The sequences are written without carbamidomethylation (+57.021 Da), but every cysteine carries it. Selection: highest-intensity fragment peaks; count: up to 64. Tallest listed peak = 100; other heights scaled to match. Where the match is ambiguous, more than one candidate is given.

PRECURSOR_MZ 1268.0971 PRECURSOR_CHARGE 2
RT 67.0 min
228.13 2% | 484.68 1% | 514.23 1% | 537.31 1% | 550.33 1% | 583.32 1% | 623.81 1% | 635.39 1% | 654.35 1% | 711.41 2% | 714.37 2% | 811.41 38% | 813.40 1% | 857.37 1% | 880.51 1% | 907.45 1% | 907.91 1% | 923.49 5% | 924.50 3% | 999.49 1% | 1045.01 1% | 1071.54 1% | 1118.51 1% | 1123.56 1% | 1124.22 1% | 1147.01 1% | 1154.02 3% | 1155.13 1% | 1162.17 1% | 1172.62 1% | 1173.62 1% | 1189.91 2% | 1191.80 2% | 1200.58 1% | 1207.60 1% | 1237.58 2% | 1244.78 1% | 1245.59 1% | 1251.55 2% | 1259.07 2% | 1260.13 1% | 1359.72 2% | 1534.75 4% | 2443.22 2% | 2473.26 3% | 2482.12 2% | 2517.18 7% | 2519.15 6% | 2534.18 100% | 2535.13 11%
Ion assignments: y6 at 714.37 | y7 at 811.41 | y8 at 924.50 | y9 at 1071.54 | y10 at 1172.62 | b2 at 228.13 | y8-NH3 at 907.45 | precursor-H2O++ at 1259.07 | y10 M+1 at 1173.62
Leading candidate: LNYNSGTDTYSFTFIPTSFFGR
How sure: probable, 90%
Could also be: none in contention
Mods: none; Precursor mass error: +1.7 ppm; Explained intensity: 22%; Bonds covered: 6 of 21; Species: Chryseobacterium nematophagum; Measured neutral mass: 2534.180 Da; Stretches of unproven order: L1-N2, Y3-F12, T17-R22

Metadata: The sample comes from Chryseobacterium nematophagum. Experimental condition: material: culture supernatant (secreted proteins); genotype: wild type; time: overnight culture; extract: TCA precipitation. The peptides come from proteins digested with trypsin. The spectra were recorded on timsTOF HT.